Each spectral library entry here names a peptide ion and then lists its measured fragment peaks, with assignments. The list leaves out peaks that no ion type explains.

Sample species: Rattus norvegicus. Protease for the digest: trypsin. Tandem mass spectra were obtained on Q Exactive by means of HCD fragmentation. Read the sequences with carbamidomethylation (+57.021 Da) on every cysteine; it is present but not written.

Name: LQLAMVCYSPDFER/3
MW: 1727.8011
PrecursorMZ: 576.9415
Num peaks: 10
175.119 33 y1
242.150 39 b2
426.269 17 b4
451.229 44 y3
557.307 20 b5
566.256 26 y4
663.309 100 y5
750.339 45 y6
913.408 37 y7
1049.494 25 b9-NH3
Confidence: confident

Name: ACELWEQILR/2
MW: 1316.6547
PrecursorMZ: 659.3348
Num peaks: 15
159.092 13 Imm-W
175.119 32 y1
204.081 22 a2
215.139 11 EL-CO internal
232.075 51 b2
243.134 6 EL internal
288.204 13 y2
290.082 17 CE internal
361.117 53 b3
401.285 12 y3
403.164 15 CEL internal
529.349 22 y4
844.466 100 y6
957.549 56 y7
1086.593 66 y8
Confidence: confident